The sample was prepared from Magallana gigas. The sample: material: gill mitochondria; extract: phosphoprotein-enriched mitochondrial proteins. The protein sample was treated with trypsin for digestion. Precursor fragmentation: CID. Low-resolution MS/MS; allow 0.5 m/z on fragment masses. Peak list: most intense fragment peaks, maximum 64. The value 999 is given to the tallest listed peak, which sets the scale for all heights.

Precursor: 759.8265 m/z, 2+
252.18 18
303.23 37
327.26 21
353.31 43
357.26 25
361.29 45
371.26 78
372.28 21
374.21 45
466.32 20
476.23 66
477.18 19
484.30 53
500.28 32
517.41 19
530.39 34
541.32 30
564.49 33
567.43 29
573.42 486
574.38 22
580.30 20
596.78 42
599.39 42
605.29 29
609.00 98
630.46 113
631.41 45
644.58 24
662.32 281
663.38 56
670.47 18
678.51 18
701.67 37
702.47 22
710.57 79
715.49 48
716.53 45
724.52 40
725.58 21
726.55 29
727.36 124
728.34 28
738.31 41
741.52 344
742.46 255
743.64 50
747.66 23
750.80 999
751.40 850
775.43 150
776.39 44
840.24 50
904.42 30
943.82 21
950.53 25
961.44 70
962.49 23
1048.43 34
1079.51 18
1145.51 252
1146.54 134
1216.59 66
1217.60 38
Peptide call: QC[Propionamide]APSGEIGEDEGR
Probability: 0.75
Not ruled out: anything else (0.25)
Assignments: 361.29 -> y3 | 476.23 -> y4 | 605.29 -> y5 | 662.32 -> y6 | 775.43 -> y7 | 904.42 -> y8 | 961.44 -> y9 | 1048.43 -> y10 | 1145.51 -> y11 | 573.42 -> y11²⁺ | 1216.59 -> y12 | 609.00 -> y12²⁺ | 303.23 -> b2 | 374.21 -> b3 | 357.26 -> b3-NH3 | 541.32 -> b5-NH3 | 727.36 -> b7-NH3 | 750.80 -> precursor-H2O²⁺ | 477.18 -> y4 iso1 | 663.38 -> y6 iso1 | 728.34 -> b7-NH3 iso1 | 776.39 -> y7 iso1 | 962.49 -> y9 iso1 | 1146.54 -> y11 iso1 | 1217.60 -> y12 iso1